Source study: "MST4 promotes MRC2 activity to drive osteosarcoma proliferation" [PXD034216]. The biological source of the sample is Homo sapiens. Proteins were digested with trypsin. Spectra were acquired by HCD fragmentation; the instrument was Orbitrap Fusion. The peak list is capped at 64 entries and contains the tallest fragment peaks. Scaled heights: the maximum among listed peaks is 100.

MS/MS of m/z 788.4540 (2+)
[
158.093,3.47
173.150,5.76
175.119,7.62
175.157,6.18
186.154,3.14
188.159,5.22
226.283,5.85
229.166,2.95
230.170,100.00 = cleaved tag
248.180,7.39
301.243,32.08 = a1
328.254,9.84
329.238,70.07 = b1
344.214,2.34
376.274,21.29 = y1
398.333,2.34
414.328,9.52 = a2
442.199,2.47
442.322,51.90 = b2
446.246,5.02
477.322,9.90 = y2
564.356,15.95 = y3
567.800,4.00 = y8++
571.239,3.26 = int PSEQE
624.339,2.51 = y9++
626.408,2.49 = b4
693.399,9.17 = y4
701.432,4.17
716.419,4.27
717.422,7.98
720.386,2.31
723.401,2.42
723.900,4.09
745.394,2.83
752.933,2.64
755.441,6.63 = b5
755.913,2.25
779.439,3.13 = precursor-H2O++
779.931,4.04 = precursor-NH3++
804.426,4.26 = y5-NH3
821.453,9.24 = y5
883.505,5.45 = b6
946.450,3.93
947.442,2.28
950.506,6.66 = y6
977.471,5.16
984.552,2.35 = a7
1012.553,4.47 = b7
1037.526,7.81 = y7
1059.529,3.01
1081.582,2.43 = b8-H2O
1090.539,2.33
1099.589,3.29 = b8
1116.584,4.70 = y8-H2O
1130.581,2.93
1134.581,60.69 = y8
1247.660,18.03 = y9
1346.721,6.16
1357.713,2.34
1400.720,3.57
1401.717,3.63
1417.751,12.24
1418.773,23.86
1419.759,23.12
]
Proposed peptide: [+229.1629]-VLPSEQESTK[+229.1629] [high]
Mods: a TMT 6/10/11-plex tag on the N-terminus and a TMT 6/10/11-plex tag on K10; Elemental formula: C63[13C]8H120N14[15N]2O23; Calculated mass: 1574.8921 Da; Intensity explained: 71%; Organism: Homo sapiens; Measured neutral mass: 1574.893 Da